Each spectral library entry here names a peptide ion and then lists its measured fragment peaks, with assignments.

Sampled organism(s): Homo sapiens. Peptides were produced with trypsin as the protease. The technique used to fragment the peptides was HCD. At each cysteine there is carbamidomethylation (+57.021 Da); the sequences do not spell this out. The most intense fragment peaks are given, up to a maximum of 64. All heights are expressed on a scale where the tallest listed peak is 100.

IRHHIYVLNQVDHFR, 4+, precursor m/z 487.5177
110.072	36.3 <imm(H)>
129.102	5.9
136.076	35.2 <imm(Y)>
175.119	27.0 <y1>
183.113	6.8
185.165	8.8
197.129	7.5
201.087	11.8
204.134	8.6
228.134	10.7 <int. LN>
230.127	12.3 <y3(2+)>
235.144	42.6 <int. YV-CO>
243.109	6.7 <int. NQ>
249.160	11.0 <int. IY-CO>
253.093	8.0 <int. DH>
253.166	14.4 <b2-NH3>
258.661	35.2
263.139	22.6 <int. YV>
270.192	18.8 <b2>
272.659	32.1 <b4(2+)>
277.155	9.7 <int. IY>
287.640	5.6 <y4(2+)>
315.203	25.6
317.219	7.3
322.190	21.7 <y2>
329.201	34.4 <b5(2+)>
390.225	5.9 <b3-NH3>
392.694	6.6 <y6-NH3(2+)>
396.734	13.8
407.251	33.9 <b3>
410.732	47.9 <b6(2+)>
440.708	11.7
446.270	16.3
458.228	7.1 <y7(2+)>
459.247	92.4 <y3>
460.265	70.7 <b7(2+)>
480.284	6.4
502.811	5.5
506.255	6.1 <y8-NH3(2+)>
514.769	8.7 <y8(2+)>
516.317	10.7 <a4>
516.810	21.2 <b8(2+)>
544.310	100.0 <b4>
551.321	22.2
556.266	6.9 <y4-H2O>
557.248	6.3 <y4-NH3>
564.297	6.0 <y9(2+)>
573.830	20.1 <b9(2+)>
574.269	66.4 <y4>
582.342	8.0
629.414	5.7
655.337	6.2 <y5-H2O>
657.395	21.6 <b5>
673.342	27.2 <y5>
680.367	5.9
784.378	8.3 <y6-NH3>
801.402	9.5 <y6>
806.416	7.7
820.460	6.6 <b6>
898.415	6.8 <y7-NH3>
915.444	18.7 <y7>
919.525	9.9 <b7>
1011.496	7.6 <y8-NH3>
1028.525	14.7 <y8>
Match probability: 99%

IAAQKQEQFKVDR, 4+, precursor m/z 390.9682
115.087	24.4 <int. AA-CO>
120.081	15.8 <imm(F)>
129.102	55.6
143.082	19.1 <int. AA>
149.023	100.0
157.134	28.3 <a2>
166.050	6.6
167.034	14.7
175.119	64.8 <y1>
183.076	12.6
185.128	12.7 <b2>
195.112	5.3 <y3(2+)>
200.103	13.9 <int. AQ>
205.097	4.4
222.124	9.0
239.150	17.1
240.098	5.6 <int. QE-H2O>
240.134	19.4
250.645	4.7 <y4-NH3(2+)>
257.161	6.4 <int. QK>
258.107	5.3 <int. QE>
271.140	4.4 <int. AAQ>
276.170	5.5 <int. FK>
290.146	21.5 <y2>
332.693	6.0 <y5(2+)>
369.138	8.1
387.716	8.7 <y6-H2O(2+)>
388.212	12.0 <y6-NH3(2+)>
389.214	64.0 <y3>
424.554	6.5
429.898	20.2
430.230	43.9
447.902	10.0
448.237	11.5
452.239	7.8 <y7-H2O(2+)>
454.240	4.8
459.581	16.7 <y11(3+)>
459.915	21.5 <y11(3+) 13C>
461.243	5.0 <y7(2+)>
477.584	5.5
483.260	25.5 <y12(3+)>
497.239	4.5
508.252	5.2
514.262	4.4 <b9-NH3(2+)>
516.268	20.3 <y8-H2O(2+)>
516.763	37.8 <y8-NH3(2+)>
517.250	8.5
517.322	29.4
518.316	13.1
525.273	10.6 <y8(2+)>
527.295	4.8
580.812	6.0 <y9-NH3(2+)>
581.311	6.9 <y9-NH3(2+) 13C>
589.320	38.8 <y9(2+)>
636.331	5.0
644.345	8.7 <y10-H2O(2+)>
644.838	27.4 <y10-NH3(2+)>
653.351	4.2 <y10(2+)>
664.378	31.4 <y5>
775.408	5.6 <y6-NH3>
792.437	12.0 <y6>
921.478	16.8 <y7>
1032.509	5.4 <y8-NH3>
1049.534	12.4 <y8>
Match probability: 99%